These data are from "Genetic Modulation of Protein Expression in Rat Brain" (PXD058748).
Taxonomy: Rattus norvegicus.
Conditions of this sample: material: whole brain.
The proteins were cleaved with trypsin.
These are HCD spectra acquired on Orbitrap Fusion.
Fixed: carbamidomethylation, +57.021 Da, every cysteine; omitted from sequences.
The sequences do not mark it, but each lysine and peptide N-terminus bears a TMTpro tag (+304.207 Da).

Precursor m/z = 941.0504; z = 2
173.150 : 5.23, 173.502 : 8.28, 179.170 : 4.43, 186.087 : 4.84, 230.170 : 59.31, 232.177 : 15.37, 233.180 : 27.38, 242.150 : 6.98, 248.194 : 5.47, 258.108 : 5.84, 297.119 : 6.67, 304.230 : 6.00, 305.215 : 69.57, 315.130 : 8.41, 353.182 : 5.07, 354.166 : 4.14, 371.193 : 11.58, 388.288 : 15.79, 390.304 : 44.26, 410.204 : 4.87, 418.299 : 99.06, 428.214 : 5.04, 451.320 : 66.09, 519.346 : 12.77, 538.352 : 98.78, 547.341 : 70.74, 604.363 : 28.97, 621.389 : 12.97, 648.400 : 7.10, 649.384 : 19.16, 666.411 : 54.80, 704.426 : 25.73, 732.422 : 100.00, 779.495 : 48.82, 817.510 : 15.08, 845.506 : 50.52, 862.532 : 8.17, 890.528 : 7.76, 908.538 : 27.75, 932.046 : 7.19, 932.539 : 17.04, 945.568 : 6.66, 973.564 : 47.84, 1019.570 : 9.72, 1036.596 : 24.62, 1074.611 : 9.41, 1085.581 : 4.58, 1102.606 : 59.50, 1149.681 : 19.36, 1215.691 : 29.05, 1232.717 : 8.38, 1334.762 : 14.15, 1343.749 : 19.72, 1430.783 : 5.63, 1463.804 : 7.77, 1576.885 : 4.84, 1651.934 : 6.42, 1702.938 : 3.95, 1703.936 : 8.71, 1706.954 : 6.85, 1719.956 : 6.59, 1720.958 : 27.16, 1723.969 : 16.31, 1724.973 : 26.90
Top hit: LEGQLQELQSK
Confidence: 0.99
Formula: C70[13C]14H143N17[15N]4O26 | Mass error: -0.1 ppm | Explained intensity: 80% | Bond coverage: 10 of 10 | Protein's organism: Rattus norvegicus | Observed mass: 1880.086 Da | Residues the ladder does not order: none
Assigned peaks:
173.150 : 5.23 none, 173.502 : 8.28 none, 179.170 : 4.43 none, 186.087 : 4.84 int. GQ, 230.170 : 59.31 none, 232.177 : 15.37 none, 233.180 : 27.38 none, 242.150 : 6.98 int. QL, 248.194 : 5.47 none, 258.108 : 5.84 int. QE, 297.119 : 6.67 int. EGQ-H2O, 304.230 : 6.00 none, 305.215 : 69.57 cleaved tag, 315.130 : 8.41 int. EGQ, 353.182 : 5.07 int. LQE-H2O, 354.166 : 4.14 none, 371.193 : 11.58 int. LQE, 388.288 : 15.79 none, 390.304 : 44.26 a1+, 410.204 : 4.87 none, 418.299 : 99.06 b1+, 428.214 : 5.04 int. EGQL, 451.320 : 66.09 y1+, 519.346 : 12.77 a2+, 538.352 : 98.78 y2+, 547.341 : 70.74 b2+, 604.363 : 28.97 b3+, 621.389 : 12.97 none, 648.400 : 7.10 y3-H2O+, 649.384 : 19.16 y3-NH3+, 666.411 : 54.80 y3+, 704.426 : 25.73 a4+, 732.422 : 100.00 b4+, 779.495 : 48.82 y4+, 817.510 : 15.08 a5+, 845.506 : 50.52 b5+, 862.532 : 8.17 none, 890.528 : 7.76 y5-H2O+, 908.538 : 27.75 y5+, 932.046 : 7.19 precursor-H2O++, 932.539 : 17.04 precursor-NH3++, 945.568 : 6.66 a6+, 973.564 : 47.84 b6+, 1019.570 : 9.72 y6-NH3+, 1036.596 : 24.62 y6+, 1074.611 : 9.41 a7+, 1085.581 : 4.58 b7-NH3+, 1102.606 : 59.50 b7+, 1149.681 : 19.36 y7+, 1215.691 : 29.05 b8+, 1232.717 : 8.38 none, 1334.762 : 14.15 y9+, 1343.749 : 19.72 b9+, 1430.783 : 5.63 b10+, 1463.804 : 7.77 y10+, 1576.885 : 4.84 none, 1651.934 : 6.42 none, 1702.938 : 3.95 none, 1703.936 : 8.71 none, 1706.954 : 6.85 none, 1719.956 : 6.59 none, 1720.958 : 27.16 none, 1723.969 : 16.31 none, 1724.973 : 26.90 none